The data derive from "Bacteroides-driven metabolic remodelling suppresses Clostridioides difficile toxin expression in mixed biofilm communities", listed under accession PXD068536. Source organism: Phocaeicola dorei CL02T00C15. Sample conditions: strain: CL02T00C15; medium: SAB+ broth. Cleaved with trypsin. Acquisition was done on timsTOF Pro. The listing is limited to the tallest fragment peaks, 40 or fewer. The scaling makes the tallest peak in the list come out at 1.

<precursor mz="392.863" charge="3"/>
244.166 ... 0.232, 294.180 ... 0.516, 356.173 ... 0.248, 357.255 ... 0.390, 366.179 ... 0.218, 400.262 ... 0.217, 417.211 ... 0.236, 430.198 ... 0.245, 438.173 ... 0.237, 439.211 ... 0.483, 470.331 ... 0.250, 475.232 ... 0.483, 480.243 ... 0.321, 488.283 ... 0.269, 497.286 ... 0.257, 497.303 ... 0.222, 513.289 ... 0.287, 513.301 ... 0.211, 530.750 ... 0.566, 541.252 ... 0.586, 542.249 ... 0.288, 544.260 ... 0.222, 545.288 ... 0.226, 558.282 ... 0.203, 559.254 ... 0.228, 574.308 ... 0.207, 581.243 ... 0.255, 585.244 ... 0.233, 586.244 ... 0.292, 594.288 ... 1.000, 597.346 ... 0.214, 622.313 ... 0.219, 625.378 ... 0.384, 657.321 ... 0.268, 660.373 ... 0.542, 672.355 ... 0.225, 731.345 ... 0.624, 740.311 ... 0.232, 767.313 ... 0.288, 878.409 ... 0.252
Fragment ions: y2 +FK 294.180, y4 +GE 480.243, y5 +N 594.288, y6 +H 731.345, y6++ 366.179, y7 +F 878.409, y8++ +A 475.232, y9-NH3++ 530.750, int(AFH) 356.173, int(HNGE) 438.173
Candidates, best first:
1) VQAFHNGEFK (confidence 99%)
Elemental formula: C54H77N15O15
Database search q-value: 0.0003
Neutral mass: 1175.567 Da
Order not shown by the fragments: V1-Q2, G7-E8, F9-K10